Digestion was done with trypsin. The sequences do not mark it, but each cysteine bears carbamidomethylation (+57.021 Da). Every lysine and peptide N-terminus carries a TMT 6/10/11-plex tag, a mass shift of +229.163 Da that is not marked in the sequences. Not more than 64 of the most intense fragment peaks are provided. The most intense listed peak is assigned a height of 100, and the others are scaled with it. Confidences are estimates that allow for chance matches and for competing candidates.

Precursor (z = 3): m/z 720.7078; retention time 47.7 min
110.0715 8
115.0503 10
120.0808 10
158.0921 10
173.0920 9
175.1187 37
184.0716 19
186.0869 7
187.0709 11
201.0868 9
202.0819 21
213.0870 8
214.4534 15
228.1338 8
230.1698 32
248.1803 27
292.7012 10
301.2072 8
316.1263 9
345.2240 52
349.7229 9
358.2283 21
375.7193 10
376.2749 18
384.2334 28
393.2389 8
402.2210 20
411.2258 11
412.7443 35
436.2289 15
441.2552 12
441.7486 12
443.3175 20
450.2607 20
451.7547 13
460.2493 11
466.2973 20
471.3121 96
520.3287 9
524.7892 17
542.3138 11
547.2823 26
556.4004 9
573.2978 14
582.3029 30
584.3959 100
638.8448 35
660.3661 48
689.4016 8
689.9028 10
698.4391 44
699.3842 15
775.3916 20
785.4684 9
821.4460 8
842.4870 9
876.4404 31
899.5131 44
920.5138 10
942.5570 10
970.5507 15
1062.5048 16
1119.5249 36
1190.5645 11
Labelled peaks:
mz,ion
115.0503,int GG
158.0921,y1-17
175.1187,y1
184.0716,int NS-18
186.0869,int GGA
187.0709,int GE
202.0819,int NS
228.1338,int IN
230.1698,tag ion
301.2072,b1
316.1263,int NSGG
345.2240,y3
358.2283,b2
443.3175,a3
460.2493,y4
471.3121,b3
547.2823,y5
556.4004,a4
584.3959,b4
660.3661,y6
698.4391,b5
775.3916,y7
785.4684,b6
842.4870,b7
876.4404,y8
899.5131,b8
942.5570,a9
970.5507,b9
1062.5048,y10
1119.5249,y11
1190.5645,y12
Interpretation: AGLINSGGAAGGETDLSDAVR
Probability correct: 0.99
Theoretical neutral mass: 2159.1021 Da
Precursor mass error: -0.3 ppm
Matched intensity: 62%
Backbone bonds with an ion: 18 of 20
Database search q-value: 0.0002
Residues the ladder does not order: G12-E13, A19-V20